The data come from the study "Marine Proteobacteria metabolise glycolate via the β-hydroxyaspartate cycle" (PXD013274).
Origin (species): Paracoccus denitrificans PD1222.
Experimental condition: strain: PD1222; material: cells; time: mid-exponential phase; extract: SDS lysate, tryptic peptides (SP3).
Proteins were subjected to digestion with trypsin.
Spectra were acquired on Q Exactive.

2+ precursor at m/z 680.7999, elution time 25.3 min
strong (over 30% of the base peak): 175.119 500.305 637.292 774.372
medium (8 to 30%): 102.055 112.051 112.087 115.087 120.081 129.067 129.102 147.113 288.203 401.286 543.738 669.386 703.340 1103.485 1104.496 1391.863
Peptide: AGEC[Carbamidomethyl]C[Carbamidomethyl]NHMLLR
Probability correct: 0.99
Modified residues: carbamidomethylation on C4 and carbamidomethylation on C5 | Formula: C53H89N19O17S3 | Calculated mass: 1359.5846 Da | Error: +0.5 ppm | Protein's organism: Paracoccus denitrificans | Residues the ladder does not order: A1-G2, C4-N6, H7-M8
Peak assignments: 175.119 is y1 | 288.203 is y2 | 401.286 is y3 | 669.386 is y5 | 1103.485 is y8 | 129.067 is b2 | 543.738 is y8-NH3++ | 102.055 is Imm-E | 112.087 is Imm-R-NH3 | 1104.496 is y8 isotope